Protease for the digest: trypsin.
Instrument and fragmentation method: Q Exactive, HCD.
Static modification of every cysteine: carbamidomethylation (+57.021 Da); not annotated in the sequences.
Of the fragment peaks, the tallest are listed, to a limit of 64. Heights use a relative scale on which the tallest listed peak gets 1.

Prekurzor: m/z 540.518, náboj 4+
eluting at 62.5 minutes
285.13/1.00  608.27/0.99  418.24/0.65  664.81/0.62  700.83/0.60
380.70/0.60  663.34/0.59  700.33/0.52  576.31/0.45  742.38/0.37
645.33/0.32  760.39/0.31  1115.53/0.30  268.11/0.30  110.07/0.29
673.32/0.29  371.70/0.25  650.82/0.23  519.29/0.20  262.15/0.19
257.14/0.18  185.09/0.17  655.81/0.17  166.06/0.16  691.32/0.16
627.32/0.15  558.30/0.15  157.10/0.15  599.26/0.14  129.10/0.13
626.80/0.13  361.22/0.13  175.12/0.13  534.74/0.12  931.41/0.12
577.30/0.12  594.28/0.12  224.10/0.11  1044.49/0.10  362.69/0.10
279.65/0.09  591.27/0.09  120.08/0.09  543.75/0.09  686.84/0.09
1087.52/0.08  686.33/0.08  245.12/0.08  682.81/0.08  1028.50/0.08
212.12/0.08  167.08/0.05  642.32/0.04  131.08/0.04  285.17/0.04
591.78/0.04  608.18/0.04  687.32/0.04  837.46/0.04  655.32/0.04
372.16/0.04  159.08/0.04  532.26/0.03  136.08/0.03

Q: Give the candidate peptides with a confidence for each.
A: FHSSDIQRDELAPSGTGVSR
Certainty: confident, 99%

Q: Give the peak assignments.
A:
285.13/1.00 [b2]  608.27/0.99 [b10++]  418.24/0.65 [y4]  664.81/0.62 [b11++]  700.83/0.60 [b12++ iso1]
380.70/0.60 [y8++]  663.34/0.59 [y7]  700.33/0.52 [b12++]  576.31/0.45 [y6]  742.38/0.37 [y8-H2O]
645.33/0.32 [y7-H2O]  760.39/0.31 [y8]  1115.53/0.30 [unassigned]  268.11/0.30 [unassigned]  110.07/0.29 [H immonium]
673.32/0.29 [unassigned]  371.70/0.25 [y8-H2O++]  650.82/0.23 [unassigned]  519.29/0.20 [y5]  262.15/0.19 [y2]
257.14/0.18 [a2]  185.09/0.17 [PS internal]  655.81/0.17 [b11-H2O++]  166.06/0.16 [unassigned]  691.32/0.16 [b12-H2O++]
627.32/0.15 [unassigned]  558.30/0.15 [y6-H2O]  157.10/0.15 [GV internal]  599.26/0.14 [b10-H2O++]  129.10/0.13 [GV-CO internal]
626.80/0.13 [unassigned]  361.22/0.13 [y3]  175.12/0.13 [y1]  534.74/0.12 [unassigned]  931.41/0.12 [unassigned]
577.30/0.12 [unassigned]  594.28/0.12 [unassigned]  224.10/0.11 [unassigned]  1044.49/0.10 [unassigned]  362.69/0.10 [unassigned]
279.65/0.09 [y6-H2O++]  591.27/0.09 [unassigned]  120.08/0.09 [F immonium]  543.75/0.09 [b9++]  686.84/0.09 [unassigned]
1087.52/0.08 [unassigned]  686.33/0.08 [unassigned]  245.12/0.08 [y2-NH3]  682.81/0.08 [unassigned]  1028.50/0.08 [unassigned]
212.12/0.08 [unassigned]  167.08/0.05 [PS-H2O internal]  642.32/0.04 [unassigned]  131.08/0.04 [GT-CO internal]  285.17/0.04 [QR internal]
591.78/0.04 [unassigned]  608.18/0.04 [unassigned]  687.32/0.04 [unassigned]  837.46/0.04 [unassigned]  655.32/0.04 [unassigned]
372.16/0.04 [unassigned]  159.08/0.04 [GT internal]  532.26/0.03 [unassigned]  136.08/0.03 [unassigned]

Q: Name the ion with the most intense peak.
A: That peak, m/z 285.13, is b2: the first 2 residues (FH), charge 1+.

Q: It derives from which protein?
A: Amyloid beta precursor like protein 1 (Aplp1, Q03157), residues 564 to 583.

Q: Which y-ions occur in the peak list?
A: y1, y2, y3, y4, y5, y6, y7 and y8.

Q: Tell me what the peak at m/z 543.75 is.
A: m/z 543.75: b9++, the first 9 residues (FHSSDIQRD), charge 2+.